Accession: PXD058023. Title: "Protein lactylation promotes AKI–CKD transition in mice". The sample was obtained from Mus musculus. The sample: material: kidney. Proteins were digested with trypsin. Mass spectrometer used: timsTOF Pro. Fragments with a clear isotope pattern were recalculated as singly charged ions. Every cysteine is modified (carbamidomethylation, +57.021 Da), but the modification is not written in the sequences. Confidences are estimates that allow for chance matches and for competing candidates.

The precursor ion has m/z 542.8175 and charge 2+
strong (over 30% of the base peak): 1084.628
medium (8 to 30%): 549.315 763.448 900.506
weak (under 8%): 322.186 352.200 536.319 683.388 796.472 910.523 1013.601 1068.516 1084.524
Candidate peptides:
1. ALHK(hib)FLNR, probability 90%
Molecular formula: C50H81N15O12
Precursor error: +1.4 ppm
Backbone bonds with an ion: 6 of 7
From protein: Sorting nexin-7 (Snx7, Q9CY18)
Organism: Mus musculus
Measured neutral mass: 1083.620 Da
Order not fixed by the main ion series: A1-L2
Assigned peaks:
b3: 322.186
b4: 536.319
y4: 549.315
b5: 683.388
y5: 763.448
b6: 796.472
y6: 900.506
b7: 910.523
parent: 1084.628